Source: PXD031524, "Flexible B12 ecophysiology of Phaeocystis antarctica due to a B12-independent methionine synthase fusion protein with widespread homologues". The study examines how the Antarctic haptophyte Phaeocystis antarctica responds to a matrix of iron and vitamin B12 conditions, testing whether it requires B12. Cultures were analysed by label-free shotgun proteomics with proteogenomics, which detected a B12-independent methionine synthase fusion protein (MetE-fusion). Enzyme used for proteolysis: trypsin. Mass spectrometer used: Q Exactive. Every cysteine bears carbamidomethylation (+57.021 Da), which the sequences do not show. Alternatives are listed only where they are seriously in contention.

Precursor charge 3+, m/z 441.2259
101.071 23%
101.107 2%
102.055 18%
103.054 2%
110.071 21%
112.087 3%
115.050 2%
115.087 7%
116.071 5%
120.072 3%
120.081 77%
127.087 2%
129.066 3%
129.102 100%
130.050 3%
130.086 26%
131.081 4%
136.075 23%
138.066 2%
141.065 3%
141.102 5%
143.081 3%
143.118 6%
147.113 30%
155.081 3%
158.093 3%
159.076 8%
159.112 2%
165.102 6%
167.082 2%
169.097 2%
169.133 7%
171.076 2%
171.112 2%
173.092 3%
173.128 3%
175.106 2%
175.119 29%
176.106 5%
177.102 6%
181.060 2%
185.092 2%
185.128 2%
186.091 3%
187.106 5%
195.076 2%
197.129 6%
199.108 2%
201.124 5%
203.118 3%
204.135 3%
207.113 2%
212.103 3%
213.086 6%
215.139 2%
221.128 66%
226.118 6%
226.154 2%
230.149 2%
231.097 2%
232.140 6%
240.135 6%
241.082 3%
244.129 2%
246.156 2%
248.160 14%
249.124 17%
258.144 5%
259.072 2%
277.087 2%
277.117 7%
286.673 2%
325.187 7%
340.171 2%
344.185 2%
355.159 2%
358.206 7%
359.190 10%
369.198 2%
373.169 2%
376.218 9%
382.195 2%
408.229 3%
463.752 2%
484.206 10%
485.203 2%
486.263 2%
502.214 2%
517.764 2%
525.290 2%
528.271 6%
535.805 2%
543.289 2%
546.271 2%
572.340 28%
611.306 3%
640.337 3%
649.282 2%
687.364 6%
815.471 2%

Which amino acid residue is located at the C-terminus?
Residue: lysine (K).

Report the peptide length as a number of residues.
It contains 11 residues.

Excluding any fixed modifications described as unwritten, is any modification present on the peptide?
No, there is none to report.

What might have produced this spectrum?
TFEEKDPVQTK (0.99)

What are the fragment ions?
y1-H2O at 129.102 | imm. F at 120.081 | a2 at 221.128 | y1 at 147.113 | y5 at 572.340 | y1-NH3 at 130.086 | imm. Q at 101.071 | imm. E at 102.055 | b2 at 249.124 | y2 at 248.160 | y3-NH3 at 359.190 | y3 at 376.218 | internal PV-CO at 169.133 | internal FE at 277.117 | internal PVQ at 325.187 | y3-H2O at 358.206 | internal EK-H2O at 240.135 | internal PV at 197.129 | y6 at 687.364 | y9-H2O(2+) at 528.271 | internal DP at 213.086 | internal EK at 258.144 | y2-NH3(2+) at 116.071 | y7(2+) at 408.229 | y2-H2O at 230.149 | y5(2+) at 286.673 | internal EKD-H2O at 355.159 | internal DP-CO at 185.092 | internal EKD at 373.169 | internal EEKD at 502.214 | y8-H2O(2+) at 463.752 | imm. K at 101.107 | internal KD at 244.129 | y6(2+) at 344.185

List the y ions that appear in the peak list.
y1, y2, y3, y5, y6 and y7.

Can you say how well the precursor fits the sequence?
m/z calculated: 441.2260. Resulting error: -0.2 ppm.

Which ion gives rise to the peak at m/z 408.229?
What appears at m/z 408.229 is y7(2+), namely the last 7 residues (KDPVQTK), charge 2+.

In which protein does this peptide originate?
PDZ domain-containing protein (PANT1444_LOCUS1684, A0A7S0DYT5), residues 227 to 237.